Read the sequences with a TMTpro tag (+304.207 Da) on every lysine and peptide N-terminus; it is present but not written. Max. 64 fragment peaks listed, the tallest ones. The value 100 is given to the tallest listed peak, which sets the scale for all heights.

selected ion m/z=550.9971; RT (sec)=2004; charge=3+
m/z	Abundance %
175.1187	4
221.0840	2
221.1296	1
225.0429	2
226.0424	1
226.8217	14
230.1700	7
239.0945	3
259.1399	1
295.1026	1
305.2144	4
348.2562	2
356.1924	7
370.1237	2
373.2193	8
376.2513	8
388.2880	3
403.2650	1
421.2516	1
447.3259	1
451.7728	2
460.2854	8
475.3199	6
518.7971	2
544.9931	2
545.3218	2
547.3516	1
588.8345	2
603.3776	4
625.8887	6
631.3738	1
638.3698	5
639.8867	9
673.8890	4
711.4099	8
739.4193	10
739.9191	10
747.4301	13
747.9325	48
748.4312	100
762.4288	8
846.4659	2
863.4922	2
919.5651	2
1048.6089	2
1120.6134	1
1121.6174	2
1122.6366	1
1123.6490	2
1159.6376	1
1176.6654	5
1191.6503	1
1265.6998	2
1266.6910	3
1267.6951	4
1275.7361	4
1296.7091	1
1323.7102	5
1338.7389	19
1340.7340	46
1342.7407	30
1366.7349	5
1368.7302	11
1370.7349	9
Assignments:
| m/z | ion |
|---|---|
| 639.8867 | b6^2+ |
| 460.2854 | y5^2+ |
| 376.2513 | b1 |
| 373.2193 | y3 |
| 356.1924 | y3-17 |
| 475.3199 | b2 |
| 638.3698 | y8^2+ |
| 1176.6654 | y7 |
| 603.3776 | b3 |
| 305.2144 | intact tag |
| 1275.7361 | y8 |
| 175.1187 | y1 |
| 1048.6089 | y6 |
| 545.3218 | prec-17^3+ |
| 846.4659 | b5 |
| 544.9931 | prec-18^3+ |
| 919.5651 | y5 |
| 348.2562 | a1 |
| 588.8345 | y7^2+ |
| 451.7728 | y5-17^2+ |
| 403.2650 | y4^2+ |
| 1159.6376 | y7-17 |
| 259.1399 | y2-17 |
| 631.3738 | b6-17^2+ |
| 447.3259 | a2 |
Best candidate: AVQQ(deam)NKPTR
Match probability: 0.99
Formula: C59[13C]14H125N17[15N]4O21
Theoretical neutral mass: 1649.9710 Da
Precursor error: -0.9 ppm
Intensity explained: 20%
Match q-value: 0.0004
Order not shown by the fragments: P7-T8

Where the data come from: Proteins were subjected to digestion with trypsin. The instrument used was Orbitrap Fusion Lumos.